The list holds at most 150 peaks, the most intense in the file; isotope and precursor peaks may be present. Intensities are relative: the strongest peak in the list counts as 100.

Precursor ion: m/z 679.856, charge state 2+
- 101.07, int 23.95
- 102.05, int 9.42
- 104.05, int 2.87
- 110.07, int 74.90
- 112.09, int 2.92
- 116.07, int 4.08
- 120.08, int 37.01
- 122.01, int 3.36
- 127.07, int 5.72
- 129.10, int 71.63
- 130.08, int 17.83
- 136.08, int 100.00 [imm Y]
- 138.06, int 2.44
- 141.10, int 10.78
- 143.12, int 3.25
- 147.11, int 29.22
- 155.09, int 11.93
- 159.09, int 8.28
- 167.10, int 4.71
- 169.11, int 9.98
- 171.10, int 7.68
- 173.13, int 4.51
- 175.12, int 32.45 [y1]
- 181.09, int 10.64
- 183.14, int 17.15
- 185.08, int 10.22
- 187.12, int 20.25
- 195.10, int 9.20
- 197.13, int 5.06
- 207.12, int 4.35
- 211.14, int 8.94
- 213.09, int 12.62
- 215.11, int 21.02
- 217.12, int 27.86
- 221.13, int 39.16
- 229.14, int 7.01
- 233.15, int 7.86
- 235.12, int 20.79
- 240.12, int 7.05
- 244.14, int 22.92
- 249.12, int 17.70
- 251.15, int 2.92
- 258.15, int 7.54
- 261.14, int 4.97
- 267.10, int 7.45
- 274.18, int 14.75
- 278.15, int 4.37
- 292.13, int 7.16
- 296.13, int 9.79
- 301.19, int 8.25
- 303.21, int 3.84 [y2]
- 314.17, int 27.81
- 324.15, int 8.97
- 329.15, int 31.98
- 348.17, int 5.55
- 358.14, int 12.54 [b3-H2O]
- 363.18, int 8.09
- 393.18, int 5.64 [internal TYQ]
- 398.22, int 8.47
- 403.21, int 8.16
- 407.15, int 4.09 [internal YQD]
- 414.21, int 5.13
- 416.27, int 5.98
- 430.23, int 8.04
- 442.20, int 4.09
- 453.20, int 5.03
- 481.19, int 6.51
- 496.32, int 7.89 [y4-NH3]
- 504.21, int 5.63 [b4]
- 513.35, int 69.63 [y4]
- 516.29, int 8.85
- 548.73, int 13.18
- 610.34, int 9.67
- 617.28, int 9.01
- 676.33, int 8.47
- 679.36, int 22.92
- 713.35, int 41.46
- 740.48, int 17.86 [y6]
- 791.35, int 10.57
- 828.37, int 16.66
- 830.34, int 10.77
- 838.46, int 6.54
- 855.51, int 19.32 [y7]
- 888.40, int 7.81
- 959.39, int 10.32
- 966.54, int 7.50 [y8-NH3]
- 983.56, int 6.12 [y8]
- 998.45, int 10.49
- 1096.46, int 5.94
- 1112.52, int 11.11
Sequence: (pyro)-QTYQDNIPLKR
Confidence in the match: 0.99
Molecular formula: C60H95N17O19
Calculated monoisotopic mass: 1357.6990 Da
Intensity explained: 22%
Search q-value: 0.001
Observed mass: 1357.697 Da
Residues whose order the peaks leave open: Q1-Y3, N6-I7, P8-L9

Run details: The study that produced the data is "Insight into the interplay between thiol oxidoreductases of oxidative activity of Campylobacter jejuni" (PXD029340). The sample was sourced from Campylobacter jejuni subsp. jejuni 81116. Proteolysis was carried out with trypsin. The instrument used was Q Exactive.